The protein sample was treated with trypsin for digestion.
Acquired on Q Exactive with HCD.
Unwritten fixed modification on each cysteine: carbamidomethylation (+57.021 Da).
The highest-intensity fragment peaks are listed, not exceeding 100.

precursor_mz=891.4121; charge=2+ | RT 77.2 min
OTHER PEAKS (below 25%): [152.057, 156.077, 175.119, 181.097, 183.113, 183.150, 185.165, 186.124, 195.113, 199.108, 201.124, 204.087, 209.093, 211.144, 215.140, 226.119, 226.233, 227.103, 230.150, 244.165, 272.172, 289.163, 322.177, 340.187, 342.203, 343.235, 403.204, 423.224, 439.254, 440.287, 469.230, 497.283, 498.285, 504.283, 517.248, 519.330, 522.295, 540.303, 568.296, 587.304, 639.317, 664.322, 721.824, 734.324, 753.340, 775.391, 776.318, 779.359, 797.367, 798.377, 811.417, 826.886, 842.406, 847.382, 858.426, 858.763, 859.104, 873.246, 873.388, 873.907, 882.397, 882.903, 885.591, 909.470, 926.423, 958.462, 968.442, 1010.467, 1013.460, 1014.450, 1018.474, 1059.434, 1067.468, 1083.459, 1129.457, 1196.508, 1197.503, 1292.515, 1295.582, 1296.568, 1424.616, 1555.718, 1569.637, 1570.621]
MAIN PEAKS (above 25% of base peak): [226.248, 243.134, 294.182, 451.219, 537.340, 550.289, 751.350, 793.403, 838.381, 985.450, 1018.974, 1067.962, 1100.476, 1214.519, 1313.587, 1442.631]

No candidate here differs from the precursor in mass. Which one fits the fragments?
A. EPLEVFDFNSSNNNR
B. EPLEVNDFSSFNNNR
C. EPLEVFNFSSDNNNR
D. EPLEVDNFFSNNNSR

Answer: B
The b and y ions that match come to 15 for A, 20 for B, 15 for C and 14 for D.

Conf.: 0.99
Labelled peaks: 175.119 y1+, 183.150 internal PL-CO, 199.108 a2+, 209.093 b2-H2O+, 211.144 internal PL, 215.140 internal LE-CO, 227.103 b2+, 243.134 internal LE, 289.163 y2+, 322.177 b3-H2O+, 340.187 b3+, 342.203 internal LEV, 403.204 y3+, 439.254 internal PLEV, 451.219 b4-H2O+, 469.230 b4+, 517.248 y4+, 540.303 a5+, 550.289 b5-H2O+, 568.296 b5+, 664.322 y5+, 721.824 y12++, 734.324 y6-NH3+, 751.350 y6+, 779.359 b7-H2O+, 797.367 b7+, 826.886 y14++, 838.381 y7+, 882.397 prec-H2O++, 882.903 prec-NH3++, 926.423 b8-H2O+, 985.450 y8+, 1013.460 b9-H2O+, 1014.450 b9-NH3+, 1083.459 y9-NH3+, 1100.476 y9+, 1196.508 y10-H2O+, 1197.503 y10-NH3+, 1214.519 y10+, 1295.582 y11-H2O+, 1296.568 y11-NH3+, 1313.587 y11+, 1424.616 y12-H2O+, 1442.631 y12+, 1555.718 y13+